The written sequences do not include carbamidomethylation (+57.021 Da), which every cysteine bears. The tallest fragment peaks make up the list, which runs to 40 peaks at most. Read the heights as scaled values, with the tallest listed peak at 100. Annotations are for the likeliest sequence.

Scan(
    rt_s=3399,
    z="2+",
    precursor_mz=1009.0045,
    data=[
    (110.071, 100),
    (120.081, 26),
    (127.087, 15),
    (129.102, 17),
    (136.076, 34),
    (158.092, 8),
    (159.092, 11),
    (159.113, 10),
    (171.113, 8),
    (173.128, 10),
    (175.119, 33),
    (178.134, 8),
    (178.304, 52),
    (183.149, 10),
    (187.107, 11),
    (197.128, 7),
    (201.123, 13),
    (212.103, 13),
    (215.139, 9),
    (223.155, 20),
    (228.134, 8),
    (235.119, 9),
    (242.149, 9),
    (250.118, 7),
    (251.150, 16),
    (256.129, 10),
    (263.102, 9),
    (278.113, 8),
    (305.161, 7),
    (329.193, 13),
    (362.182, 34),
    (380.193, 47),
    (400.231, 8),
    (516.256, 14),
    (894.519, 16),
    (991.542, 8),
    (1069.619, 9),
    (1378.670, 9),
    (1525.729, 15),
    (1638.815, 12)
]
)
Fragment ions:
ion	m/z
H immonium	110.071
F immonium	120.081
a2	215.139
y2-NH3	305.161
b3-H2O	362.182
b3	380.193
y4-NH3	516.256
y12-NH3	1378.670
Likeliest peptide: ELHIEEFESSLGLPNRF
How sure: 0.45

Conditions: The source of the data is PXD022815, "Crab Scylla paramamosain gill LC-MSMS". The biological source of the sample is Scylla paramamosain. Proteins were digested with trypsin. MS instrument: Orbitrap Fusion Lumos | fragmentation: HCD.